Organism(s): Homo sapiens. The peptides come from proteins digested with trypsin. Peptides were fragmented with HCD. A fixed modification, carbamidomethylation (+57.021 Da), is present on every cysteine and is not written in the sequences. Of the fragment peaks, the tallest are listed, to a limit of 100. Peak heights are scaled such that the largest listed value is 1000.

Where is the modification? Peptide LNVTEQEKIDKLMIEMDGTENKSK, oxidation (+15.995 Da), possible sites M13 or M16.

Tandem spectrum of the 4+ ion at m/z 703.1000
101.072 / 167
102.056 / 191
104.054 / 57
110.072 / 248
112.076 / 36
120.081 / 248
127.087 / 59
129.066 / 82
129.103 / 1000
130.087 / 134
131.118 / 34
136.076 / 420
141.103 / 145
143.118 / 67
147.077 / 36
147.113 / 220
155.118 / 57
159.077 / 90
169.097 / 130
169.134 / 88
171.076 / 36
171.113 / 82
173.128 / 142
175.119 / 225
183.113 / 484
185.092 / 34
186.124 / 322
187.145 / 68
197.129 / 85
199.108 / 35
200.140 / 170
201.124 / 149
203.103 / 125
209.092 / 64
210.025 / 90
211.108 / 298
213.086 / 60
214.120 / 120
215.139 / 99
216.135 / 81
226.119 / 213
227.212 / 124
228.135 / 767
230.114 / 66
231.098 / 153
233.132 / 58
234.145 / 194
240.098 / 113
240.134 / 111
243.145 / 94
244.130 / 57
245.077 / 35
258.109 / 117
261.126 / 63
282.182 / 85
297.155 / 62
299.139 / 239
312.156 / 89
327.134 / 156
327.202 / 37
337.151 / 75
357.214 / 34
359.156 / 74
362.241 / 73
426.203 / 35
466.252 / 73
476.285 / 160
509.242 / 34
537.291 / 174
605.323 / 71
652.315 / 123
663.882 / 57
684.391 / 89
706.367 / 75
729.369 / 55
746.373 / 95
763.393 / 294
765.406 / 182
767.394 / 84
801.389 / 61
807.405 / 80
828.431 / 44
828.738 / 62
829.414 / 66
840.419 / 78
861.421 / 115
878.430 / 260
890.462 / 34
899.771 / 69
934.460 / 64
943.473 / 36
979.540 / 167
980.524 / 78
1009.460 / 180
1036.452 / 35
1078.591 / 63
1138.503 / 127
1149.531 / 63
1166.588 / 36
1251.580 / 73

M13 fits y9 at 1009.460, y10 at 1138.503 and y11 at 1251.580; the alternative, M16, fails to. The position is M13, as in LNVTEQEKIDKLM(ox)IEMDGTENKSK.

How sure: fairly high, 90%
Fragment ions:
101.072	imm. Q
102.056	imm. E
104.054	imm. M
129.103	y1-H2O
130.087	y1-NH3
147.113	y1
200.140	a2
211.108	b2-NH3
216.135	y2-H2O
228.135	b2
234.145	y2
327.202	b3
357.214	int KID
359.156	int TEQ
362.241	y3
476.285	y4
605.323	y5
706.367	y6
746.373	y7-NH3
763.393	y7
861.421	y22+++
878.430	y8
934.460	y16++
1009.460	y9
1138.503	y10
1251.580	y11